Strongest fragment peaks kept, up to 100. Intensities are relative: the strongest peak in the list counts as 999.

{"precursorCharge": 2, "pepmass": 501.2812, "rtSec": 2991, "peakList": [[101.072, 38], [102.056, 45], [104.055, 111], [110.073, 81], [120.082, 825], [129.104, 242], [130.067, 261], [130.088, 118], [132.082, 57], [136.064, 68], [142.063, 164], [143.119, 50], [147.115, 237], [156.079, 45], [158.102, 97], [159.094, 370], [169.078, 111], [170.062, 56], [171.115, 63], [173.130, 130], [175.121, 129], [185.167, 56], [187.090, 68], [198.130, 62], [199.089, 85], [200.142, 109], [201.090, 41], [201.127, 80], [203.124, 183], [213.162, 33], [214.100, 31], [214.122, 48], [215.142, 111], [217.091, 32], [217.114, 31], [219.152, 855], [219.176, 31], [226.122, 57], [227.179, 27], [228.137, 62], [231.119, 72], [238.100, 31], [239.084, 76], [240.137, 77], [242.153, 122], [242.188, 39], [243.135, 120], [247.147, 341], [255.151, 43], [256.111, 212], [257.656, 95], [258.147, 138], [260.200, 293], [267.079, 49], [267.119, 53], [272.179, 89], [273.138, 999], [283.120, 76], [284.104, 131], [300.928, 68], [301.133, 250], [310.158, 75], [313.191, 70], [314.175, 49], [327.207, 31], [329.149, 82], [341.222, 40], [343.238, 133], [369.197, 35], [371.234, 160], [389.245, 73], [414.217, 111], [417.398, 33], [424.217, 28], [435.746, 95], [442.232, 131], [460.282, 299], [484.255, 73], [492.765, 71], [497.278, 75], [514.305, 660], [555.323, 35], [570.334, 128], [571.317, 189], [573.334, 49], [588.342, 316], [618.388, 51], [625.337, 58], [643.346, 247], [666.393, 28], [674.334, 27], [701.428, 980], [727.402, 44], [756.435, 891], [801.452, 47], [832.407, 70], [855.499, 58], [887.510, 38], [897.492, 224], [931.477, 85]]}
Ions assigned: 101.072 imm(Q); 102.056 imm(E); 129.104 y_1-18; 130.088 y_1-17; 147.115 y_1; 159.094 imm(W); 242.188 y_2-18; 260.200 y_2; 273.138 a_2; 283.120 b_2-18; 284.104 b_2-17; 301.133 b_2; 313.191 internal-LQA; 314.175 internal-AEL; 329.149 internal-QAE; 371.234 y_3-18; 389.245 y_3; 414.217 b_3; 435.746 y_7-17^2+; 442.232 internal-LQAE; 460.282 y_4; 492.765 prec-17^2+; 570.334 y_5-18; 571.317 y_5-17; 588.342 y_5; 701.428 y_6; 887.510 y_7
Leading candidate: NWLQAELK, 0.99
Elemental formula: C46H72N12O13
Bond coverage: 7 of 7
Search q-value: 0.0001
Neutral mass: 1000.548 Da
Apparently also in the isolation window: FVIEPLER [z=2] - 175.121 y_1; 247.147 b_2; 514.305 y_4; 643.346 y_5; 756.435 y_6; 855.499 y_7

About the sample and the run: Conditions of this sample: material: bacterial cells; medium: meat simulation medium; time: exponential growth phase. The protease used was trypsin. Fragmentation by HCD; spectra measured on Q Exactive HF-X.